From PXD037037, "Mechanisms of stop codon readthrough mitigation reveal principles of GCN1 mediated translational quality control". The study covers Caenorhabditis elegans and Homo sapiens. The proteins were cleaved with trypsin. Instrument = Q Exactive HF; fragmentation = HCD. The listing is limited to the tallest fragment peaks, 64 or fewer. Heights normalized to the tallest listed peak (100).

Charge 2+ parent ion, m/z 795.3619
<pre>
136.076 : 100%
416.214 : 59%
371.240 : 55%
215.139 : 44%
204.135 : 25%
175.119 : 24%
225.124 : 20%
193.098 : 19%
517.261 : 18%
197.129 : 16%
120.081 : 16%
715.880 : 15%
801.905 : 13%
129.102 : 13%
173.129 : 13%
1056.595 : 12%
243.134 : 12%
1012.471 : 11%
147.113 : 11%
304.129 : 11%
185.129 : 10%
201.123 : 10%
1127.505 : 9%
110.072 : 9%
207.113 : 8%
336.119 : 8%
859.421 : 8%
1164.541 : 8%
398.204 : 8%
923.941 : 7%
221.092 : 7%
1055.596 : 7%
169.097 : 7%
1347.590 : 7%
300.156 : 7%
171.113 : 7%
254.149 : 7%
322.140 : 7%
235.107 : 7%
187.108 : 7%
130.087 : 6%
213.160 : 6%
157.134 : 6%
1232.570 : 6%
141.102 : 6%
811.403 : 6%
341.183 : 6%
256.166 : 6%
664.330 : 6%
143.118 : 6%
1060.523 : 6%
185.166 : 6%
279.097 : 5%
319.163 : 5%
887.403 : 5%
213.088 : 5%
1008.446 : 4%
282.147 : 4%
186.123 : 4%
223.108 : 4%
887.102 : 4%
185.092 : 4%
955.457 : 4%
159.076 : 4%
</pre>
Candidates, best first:
- ELGYDGGSFFTPDGK (prob. 0.99)
Formula: C72H100N16O25
Calculated mass: 1588.7046 Da
Error: +3.0 ppm
Share of listed intensity explained: 61%
Bond coverage: 12 of 14
From protein: Protein TolB (tag-10, G5EG67)
Protein positions: 258-272
Species: Caenorhabditis elegans
Termini: one end was not made by the enzyme
Order not fixed by the main ion series: E1-L2, G7-S8
Peak assignments: {"immonium F": 120.081, "y1-H2O": 129.102, "y1-NH3": 130.087, "immonium Y": 136.076, "int LG-CO": 143.118, "y1": 147.113, "int LG": 171.113, "int PD-CO": 185.092, "y2-H2O": 186.123, "y2-NH3": 187.108, "int GY-CO": 193.098, "y2": 204.135, "int SF-CO": 207.113, "int PD": 213.088, "a2": 215.139, "int GY": 221.092, "b2-H2O": 225.124, "int SF": 235.107, "b2": 243.134, "int YD": 279.097, "b3-H2O": 282.147, "b3": 300.156, "y3": 319.163, "int GYD": 336.119, "y4-H2O": 398.204, "y4": 416.214, "y5": 517.261, "y6": 664.330, "y7": 811.403, "y9": 955.457, "y10": 1012.471, "y11": 1127.505, "y13": 1347.590}